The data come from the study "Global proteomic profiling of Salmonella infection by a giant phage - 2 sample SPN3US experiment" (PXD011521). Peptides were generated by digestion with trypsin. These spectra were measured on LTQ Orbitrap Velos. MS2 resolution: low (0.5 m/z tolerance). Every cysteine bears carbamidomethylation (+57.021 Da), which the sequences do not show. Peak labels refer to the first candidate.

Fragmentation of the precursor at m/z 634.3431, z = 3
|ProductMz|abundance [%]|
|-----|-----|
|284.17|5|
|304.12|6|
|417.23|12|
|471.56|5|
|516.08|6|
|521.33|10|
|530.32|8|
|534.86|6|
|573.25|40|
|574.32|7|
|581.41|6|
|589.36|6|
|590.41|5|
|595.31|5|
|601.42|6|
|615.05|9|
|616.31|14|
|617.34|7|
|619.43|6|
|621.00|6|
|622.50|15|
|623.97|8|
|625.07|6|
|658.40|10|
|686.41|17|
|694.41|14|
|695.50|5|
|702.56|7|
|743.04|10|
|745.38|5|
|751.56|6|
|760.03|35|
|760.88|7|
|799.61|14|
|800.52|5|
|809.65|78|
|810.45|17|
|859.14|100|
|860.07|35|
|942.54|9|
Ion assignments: y2 +ER 304.12; y3 +L 417.23; y4 +L 530.32; y5 +A 601.42; y6 +G 658.40; y7 +S 745.38; b9 942.54; b10(2+) +V 521.33; b12(2+) +DS 622.50; b14(2+) +GA 686.41; b15(2+) +L 743.04; b16(2+) +L 799.61
Putative peptide: LIDITTDVAVDSGALLER - high
PTMs: none
Formula: C82H141N21O30
Calculated mass: 1900.0153 Da
Precursor mass error: -4.1 ppm
Explained intensity: 21%
Bond coverage: 8 of 17
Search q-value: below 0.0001
Neutral mass: 1900.007 Da